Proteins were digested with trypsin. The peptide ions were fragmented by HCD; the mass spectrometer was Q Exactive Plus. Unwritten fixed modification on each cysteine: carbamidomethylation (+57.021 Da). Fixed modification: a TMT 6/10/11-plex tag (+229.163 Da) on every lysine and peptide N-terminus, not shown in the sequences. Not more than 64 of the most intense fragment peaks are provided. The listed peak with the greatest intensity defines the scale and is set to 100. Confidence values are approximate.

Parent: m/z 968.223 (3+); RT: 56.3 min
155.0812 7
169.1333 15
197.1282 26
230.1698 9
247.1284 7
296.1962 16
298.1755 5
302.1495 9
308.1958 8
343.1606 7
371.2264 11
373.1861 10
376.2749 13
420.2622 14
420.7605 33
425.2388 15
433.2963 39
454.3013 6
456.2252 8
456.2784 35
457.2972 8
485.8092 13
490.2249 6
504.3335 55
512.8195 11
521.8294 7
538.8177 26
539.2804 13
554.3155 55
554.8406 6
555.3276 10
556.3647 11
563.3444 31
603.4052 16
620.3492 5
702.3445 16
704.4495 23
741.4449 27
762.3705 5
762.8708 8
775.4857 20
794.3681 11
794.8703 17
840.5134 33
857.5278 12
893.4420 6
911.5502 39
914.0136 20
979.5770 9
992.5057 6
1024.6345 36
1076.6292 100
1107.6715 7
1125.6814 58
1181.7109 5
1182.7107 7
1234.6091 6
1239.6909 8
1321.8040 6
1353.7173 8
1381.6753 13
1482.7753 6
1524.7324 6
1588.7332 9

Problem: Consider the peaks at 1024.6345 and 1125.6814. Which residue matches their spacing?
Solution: It works out to 101.0469, which fits threonine (T) (residue mass 101.0477).

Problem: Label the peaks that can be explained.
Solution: 155.0812 (int PG) | 169.1333 (int PV-CO) | 197.1282 (int PV) | 230.1698 (whole tag) | 296.1962 (int PVV) | 298.1755 (int TPV) | 302.1495 (int PGF) | 343.1606 (int VEN) | 373.1861 (int PGFA) | 376.2749 (y1) | 425.2388 (int PVVE) | 433.2963 (y2) | 457.2972 (b2) | 504.3335 (y3) | 538.8177 (y9++) | 539.2804 (int PVVEN) | 556.3647 (b3) | 603.4052 (y4) | 620.3492 (y10++) | 702.3445 (int PVVENY) | 704.4495 (y5) | 741.4449 (b6) | 775.4857 (y6) | 840.5134 (b7) | 911.5502 (b8) | 979.5770 (y8) | 1024.6345 (b9) | 1076.6292 (y9) | 1107.6715 (b10-H2O) | 1125.6814 (b10) | 1239.6909 (y10) | 1321.8040 (b12) | 1482.7753 (y12)

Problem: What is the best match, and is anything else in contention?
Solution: NIVGGAVALTPVVENYPGFATVAGK (near certain, 99%)

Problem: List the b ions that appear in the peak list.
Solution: b2, b3, b6, b7, b8, b9, b10 and b12.

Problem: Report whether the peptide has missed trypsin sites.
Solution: Missed cleavages: none.

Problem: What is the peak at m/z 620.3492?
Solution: That peak, m/z 620.3492, is y10++: the last 10 residues (YPGFATVAGK), charge 2+.

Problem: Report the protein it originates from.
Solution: Thioredoxin reductase (DQK91_04785, A0A6P1ZNS9), residues 322 to 346 (not unique: other genes encoding it, 1).